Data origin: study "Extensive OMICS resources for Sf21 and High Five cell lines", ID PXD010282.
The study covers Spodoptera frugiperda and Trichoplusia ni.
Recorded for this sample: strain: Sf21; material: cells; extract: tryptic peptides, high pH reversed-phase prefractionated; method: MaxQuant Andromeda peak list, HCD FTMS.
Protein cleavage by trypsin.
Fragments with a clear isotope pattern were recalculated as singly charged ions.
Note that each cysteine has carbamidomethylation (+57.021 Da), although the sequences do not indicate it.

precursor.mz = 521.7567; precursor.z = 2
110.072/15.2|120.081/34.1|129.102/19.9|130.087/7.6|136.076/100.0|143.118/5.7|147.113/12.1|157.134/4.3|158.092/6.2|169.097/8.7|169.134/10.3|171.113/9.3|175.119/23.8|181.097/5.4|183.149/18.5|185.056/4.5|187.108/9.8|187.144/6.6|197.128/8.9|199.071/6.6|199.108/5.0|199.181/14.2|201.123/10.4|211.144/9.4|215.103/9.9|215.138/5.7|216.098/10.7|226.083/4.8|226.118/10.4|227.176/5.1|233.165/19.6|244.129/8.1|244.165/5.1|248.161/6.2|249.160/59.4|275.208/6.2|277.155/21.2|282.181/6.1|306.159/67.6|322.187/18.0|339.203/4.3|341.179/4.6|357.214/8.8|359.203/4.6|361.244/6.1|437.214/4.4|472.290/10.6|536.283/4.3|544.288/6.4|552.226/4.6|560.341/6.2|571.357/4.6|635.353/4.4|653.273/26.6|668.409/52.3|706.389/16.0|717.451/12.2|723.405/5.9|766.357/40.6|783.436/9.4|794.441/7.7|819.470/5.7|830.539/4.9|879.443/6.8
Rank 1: YLITMDMR (confident, 99%)
Calculated mass: 1041.4987 Da | Explained intensity: 45% | Bond coverage: 6 of 7 | From protein: RNA-binding protein RO60 (LOC118262329, A0A9R0CU51) | Location: 393-400 | Organism: Spodoptera frugiperda | Residues whose order the peaks leave open: M5-D6
Fragment matches:
mz,ion
136.076,immonium Y
158.092,y1-NH3+
175.119,y1+
187.144,IT-CO internal
197.128,IT-H2O internal
199.181,LI-CO internal
215.138,IT internal
227.176,LI internal
249.160,a2+
277.155,b2+
306.159,y2+
552.226,y4+
653.273,y5+
766.357,y6+
879.443,y7+